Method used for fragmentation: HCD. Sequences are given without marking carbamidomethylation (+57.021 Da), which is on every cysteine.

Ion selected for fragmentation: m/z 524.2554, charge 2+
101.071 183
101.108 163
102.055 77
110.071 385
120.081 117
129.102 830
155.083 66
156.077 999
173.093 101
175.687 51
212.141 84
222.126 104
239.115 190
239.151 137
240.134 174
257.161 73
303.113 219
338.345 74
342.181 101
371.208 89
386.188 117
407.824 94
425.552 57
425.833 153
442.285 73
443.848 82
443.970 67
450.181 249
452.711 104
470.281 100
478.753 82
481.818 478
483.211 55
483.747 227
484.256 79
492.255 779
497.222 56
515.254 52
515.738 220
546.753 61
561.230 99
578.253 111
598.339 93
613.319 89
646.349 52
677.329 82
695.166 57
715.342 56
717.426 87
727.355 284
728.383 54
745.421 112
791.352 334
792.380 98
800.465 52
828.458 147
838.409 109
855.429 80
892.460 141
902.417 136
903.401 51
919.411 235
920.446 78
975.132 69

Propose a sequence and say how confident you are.
KQNVQFM(+15.99)H - firm, 99%

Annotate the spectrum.
101.071 is imm. Q, 101.108 is a1, 110.071 is imm. H, 120.081 is imm. F, 156.077 is y1, 239.115 is y2-CH4SO, 239.151 is b2-H2O, 240.134 is b2-NH3, 257.161 is b2, 303.113 is y2, 342.181 is internal QNV, 371.208 is b3, 450.181 is y3, 492.255 is precursor-CH4SO++, 515.254 is precursor-H2O++, 515.738 is precursor-NH3++, 598.339 is b5, 727.355 is y6-CH4SO, 728.383 is b6-NH3, 791.352 is y6, 919.411 is y7

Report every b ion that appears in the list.
b2, b3 and b5.

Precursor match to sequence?
The calculated value is m/z 524.2557, and the resulting error is -0.5 ppm.

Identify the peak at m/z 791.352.
Ion y6 is the peak at m/z 791.352: the last 6 residues (NVQFMH), charge 1+.

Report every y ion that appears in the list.
y1, y2, y3, y6 and y7.